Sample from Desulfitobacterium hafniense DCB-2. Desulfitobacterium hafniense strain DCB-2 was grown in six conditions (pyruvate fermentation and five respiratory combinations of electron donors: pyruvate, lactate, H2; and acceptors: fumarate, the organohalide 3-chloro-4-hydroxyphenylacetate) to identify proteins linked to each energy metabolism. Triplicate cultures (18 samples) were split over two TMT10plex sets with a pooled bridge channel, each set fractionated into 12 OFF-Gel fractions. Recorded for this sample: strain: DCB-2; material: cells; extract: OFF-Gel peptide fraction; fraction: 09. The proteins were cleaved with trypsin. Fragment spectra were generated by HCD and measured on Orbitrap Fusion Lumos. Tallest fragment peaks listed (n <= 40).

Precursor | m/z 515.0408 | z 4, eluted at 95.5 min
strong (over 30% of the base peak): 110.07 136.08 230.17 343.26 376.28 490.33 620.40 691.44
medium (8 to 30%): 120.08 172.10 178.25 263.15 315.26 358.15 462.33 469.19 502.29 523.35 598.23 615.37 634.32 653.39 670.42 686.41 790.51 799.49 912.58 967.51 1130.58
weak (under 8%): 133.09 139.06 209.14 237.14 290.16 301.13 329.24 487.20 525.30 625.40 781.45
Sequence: [TMT6plex]-IFYQEGYHVAPFK[TMT6plex]
Assignment confidence: 0.99
Lower-ranked matches: none found
Modifications: a TMT 6/10/11-plex tag on the N-terminus and a TMT 6/10/11-plex tag on K13 | Intensity explained: 80% | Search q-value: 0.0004 | Species: Desulfitobacterium hafniense | Residues whose order the peaks leave open: E5-G6
Peak labels: 136.08 Y immonium | 490.33 b2 | 376.28 y1 | 110.07 H immonium | 620.40 y3 | 343.26 b1 | 230.17 intact tag | 691.44 y4 | 653.39 b3 | 523.35 y2 | 358.15 internal-GYH | 315.26 a1 | 120.08 F immonium | 1130.58 b7 | 790.51 y5 | 967.51 b6 | 462.33 a2 | 634.32 b8 2+ | 237.14 internal-HV | 781.45 b4 | 301.13 internal-YH | 209.14 internal-HV-CO | 487.20 internal-EGYH | 625.40 a3